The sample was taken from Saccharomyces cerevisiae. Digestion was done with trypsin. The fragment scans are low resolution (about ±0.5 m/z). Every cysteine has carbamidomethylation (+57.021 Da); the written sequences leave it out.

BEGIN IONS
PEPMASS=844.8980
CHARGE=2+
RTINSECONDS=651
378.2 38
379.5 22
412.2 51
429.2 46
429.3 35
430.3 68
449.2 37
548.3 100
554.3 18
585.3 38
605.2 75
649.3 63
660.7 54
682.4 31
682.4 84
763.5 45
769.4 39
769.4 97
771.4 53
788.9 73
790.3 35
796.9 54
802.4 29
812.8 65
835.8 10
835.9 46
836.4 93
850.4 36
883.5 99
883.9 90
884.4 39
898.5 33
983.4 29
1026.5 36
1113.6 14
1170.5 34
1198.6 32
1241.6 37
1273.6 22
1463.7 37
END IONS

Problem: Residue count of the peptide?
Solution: It contains 15 residues.

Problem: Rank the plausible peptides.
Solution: YDVAVDEQSPRPGQQ
Certainty: 0.98
Could also be: n/a

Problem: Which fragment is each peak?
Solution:
378.2	b3
429.2	y4
449.2	b4
548.3	b5
585.3	y5
682.4	y6
763.5	y14^2
769.4	y7
835.9	parent-H2O^2
1026.5	y9

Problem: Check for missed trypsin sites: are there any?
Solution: Missed sites: 0.

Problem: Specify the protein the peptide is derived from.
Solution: Hexokinase-1 (HXK1, P04806), residues 285 to 299.

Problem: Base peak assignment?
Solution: m/z 548.3, ion b5, the first 5 residues (YDVAV), charge 1+.